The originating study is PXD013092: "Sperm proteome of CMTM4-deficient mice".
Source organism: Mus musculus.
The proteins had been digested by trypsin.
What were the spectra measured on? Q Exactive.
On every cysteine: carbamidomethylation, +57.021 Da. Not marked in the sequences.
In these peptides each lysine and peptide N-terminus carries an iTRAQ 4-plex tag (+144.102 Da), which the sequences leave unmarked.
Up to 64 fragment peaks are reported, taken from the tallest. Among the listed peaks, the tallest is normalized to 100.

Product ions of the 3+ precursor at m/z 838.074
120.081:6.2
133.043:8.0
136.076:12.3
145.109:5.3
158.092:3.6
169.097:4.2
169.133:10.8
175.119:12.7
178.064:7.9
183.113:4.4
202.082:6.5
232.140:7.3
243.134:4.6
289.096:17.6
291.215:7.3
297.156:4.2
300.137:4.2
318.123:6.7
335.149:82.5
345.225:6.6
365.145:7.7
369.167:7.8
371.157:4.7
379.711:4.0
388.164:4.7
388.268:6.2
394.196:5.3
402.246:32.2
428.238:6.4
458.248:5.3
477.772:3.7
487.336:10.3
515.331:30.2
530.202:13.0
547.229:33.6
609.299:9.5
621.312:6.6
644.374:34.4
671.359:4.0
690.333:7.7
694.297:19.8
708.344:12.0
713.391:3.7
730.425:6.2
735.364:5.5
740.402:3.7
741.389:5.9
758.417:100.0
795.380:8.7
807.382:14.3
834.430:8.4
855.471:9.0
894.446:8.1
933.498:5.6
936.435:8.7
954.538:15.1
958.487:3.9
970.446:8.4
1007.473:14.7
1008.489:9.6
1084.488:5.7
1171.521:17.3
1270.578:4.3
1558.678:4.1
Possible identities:
1. SLGIENPVCQVSNYLFPDCR: 99%
Calculated monoisotopic mass: 2511.2008 Da; Intensity explained: 73%; Bonds covered: 17 of 19; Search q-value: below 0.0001; From protein: Malonyl-CoA-acyl carrier protein transacylase, mitochondrial (Mcat, Q8R3F5); Position in protein: 215-234; Taxon: Mus musculus; Neutral mass: 2511.200 Da
Peaks accounted for: 120.081 immonium F, 133.043 immonium C(cam), 136.076 immonium Y, 145.109 whole tag, 158.092 y(1)-NH3, 175.119 y(1), 202.082 int SN, 232.140 b(1), 243.134 int IE, 289.096 int CQ, 318.123 y(2)-NH3, 335.149 y(2), 345.225 b(2), 365.145 int SNY, 388.164 int VCQ, 402.246 b(3), 487.336 a(4), 515.331 b(4), 530.202 y(4)-NH3, 547.229 y(4), 644.374 b(5), 694.297 y(5), 730.425 a(6), 740.402 b(6)-H2O, 741.389 b(6)-NH3, 758.417 b(6), 807.382 y(6), 855.471 b(7), 954.538 b(8), 970.446 y(7), 1084.488 y(8), 1171.521 y(9), 1270.578 y(10), 1558.678 y(12)